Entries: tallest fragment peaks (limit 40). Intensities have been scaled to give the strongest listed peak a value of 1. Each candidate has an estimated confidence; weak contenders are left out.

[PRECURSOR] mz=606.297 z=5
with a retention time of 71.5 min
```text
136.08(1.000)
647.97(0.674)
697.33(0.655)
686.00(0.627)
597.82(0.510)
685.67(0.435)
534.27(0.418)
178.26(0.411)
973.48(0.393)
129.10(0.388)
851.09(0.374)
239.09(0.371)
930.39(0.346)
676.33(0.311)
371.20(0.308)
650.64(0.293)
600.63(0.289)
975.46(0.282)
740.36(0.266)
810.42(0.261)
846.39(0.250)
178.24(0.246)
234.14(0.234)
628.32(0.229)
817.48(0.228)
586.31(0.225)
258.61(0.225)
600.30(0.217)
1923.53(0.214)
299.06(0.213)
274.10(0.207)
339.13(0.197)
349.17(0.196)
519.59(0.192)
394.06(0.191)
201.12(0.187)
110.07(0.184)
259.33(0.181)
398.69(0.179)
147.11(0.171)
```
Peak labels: 147.11: y1 | 234.14: y2 | 371.20: y3 | 534.27: y4 | 697.33: y5 | 349.17: y5²⁺ | 810.42: y6 | 973.48: y7 | 975.46: y16²⁺ | 650.64: y16³⁺ | 647.97: b17³⁺ | 685.67: b18³⁺ | 129.10: y1-H2O | 110.07: imm(H) | 136.08: imm(Y) | 686.00: b18³⁺ 13C
Peptide candidates:
  TM[+15.9949]TKPFVEKPVDGEDHNIYIYYHSK (0.90)
PTMs: oxidation on M2
Chemical formula: C138H203N33O42S
Explained intensity: 51%
Order taken from the database: T1-K9, P10-N17

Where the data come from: Sample details: organism: Saccharomyces cerevisiae. The digesting enzyme was trypsin. Fragmentation mode: HCD.